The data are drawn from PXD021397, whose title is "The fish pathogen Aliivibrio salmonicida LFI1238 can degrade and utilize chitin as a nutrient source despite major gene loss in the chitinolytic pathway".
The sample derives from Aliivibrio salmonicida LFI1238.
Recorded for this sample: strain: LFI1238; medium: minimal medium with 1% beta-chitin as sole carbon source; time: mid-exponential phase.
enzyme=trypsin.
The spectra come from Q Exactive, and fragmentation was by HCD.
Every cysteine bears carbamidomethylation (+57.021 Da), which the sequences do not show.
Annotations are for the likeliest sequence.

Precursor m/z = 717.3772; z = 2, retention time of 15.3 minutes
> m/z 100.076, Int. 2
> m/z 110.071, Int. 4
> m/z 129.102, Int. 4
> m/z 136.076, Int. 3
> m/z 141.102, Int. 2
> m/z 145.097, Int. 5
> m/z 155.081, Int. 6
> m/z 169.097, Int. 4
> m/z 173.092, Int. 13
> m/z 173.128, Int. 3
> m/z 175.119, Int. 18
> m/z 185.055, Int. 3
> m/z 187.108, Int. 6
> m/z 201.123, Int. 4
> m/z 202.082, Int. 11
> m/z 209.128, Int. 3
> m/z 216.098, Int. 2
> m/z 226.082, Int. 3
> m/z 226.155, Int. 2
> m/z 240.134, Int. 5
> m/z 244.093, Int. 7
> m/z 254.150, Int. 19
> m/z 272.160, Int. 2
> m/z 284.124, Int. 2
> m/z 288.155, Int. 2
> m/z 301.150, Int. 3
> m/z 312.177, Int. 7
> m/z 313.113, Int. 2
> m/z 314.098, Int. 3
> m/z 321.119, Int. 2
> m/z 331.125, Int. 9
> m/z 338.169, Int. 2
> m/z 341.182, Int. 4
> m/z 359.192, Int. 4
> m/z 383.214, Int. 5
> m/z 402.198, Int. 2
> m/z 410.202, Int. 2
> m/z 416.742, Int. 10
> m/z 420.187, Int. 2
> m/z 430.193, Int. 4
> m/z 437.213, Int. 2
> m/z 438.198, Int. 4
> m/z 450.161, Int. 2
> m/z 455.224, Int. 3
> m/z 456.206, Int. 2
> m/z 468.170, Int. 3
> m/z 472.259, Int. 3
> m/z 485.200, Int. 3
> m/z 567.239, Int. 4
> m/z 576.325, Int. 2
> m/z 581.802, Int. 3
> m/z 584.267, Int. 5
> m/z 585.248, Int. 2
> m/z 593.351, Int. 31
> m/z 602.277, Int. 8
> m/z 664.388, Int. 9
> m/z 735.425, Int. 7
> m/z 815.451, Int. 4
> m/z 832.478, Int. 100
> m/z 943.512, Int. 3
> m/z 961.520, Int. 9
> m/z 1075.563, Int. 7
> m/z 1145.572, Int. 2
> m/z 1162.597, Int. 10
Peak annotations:
175.119 y1 +R
312.177 y2 +H
383.214 y3 +A
593.351 y5 +PL
664.388 y6 +A
735.425 y7 +A
832.478 y8 +P
416.742 y8²⁺
961.520 y9 +E
1075.563 y10 +N
1162.597 y11 +S
581.802 y11²⁺
173.092 b2 +AT
272.160 b3 +V
359.192 b4 +S
602.277 b6 +NE
576.325 y5-NH3
815.451 y8-NH3
943.512 y9-H2O
472.259 y9-H2O²⁺
1145.572 y11-NH3
155.081 b2-H2O
254.150 b3-H2O
341.182 b4-H2O
455.224 b5-H2O
456.206 b5-NH3
584.267 b6-H2O
585.248 b6-NH3
145.097 a2
141.102 internal PA-CO
169.097 internal PA
173.128 internal TV-CO
187.108 internal VS
201.123 internal TV
202.082 internal SN
216.098 internal NE-CO
226.082 internal NE-H2O
240.134 internal PAA
244.093 internal NE
288.155 internal TVS
301.150 internal VSN
313.113 internal SNE-H2O
331.125 internal SNE
402.198 internal TVSN
430.193 internal VSNE
110.071 Imm-H
Sequence: ATVSNEPAAPLAHR
ID confidence: 99%
Calculated monoisotopic mass: 1432.7423 Da
Mass error: -1.7 ppm
Intensity explained: 89%
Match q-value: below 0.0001
Source protein: Dihydrolipoyllysine-residue succinyltransferase component of 2-oxoglutarate dehydrogenase complex (sucB, B6EHV5)
Residues: 159-172
Species: Aliivibrio salmonicida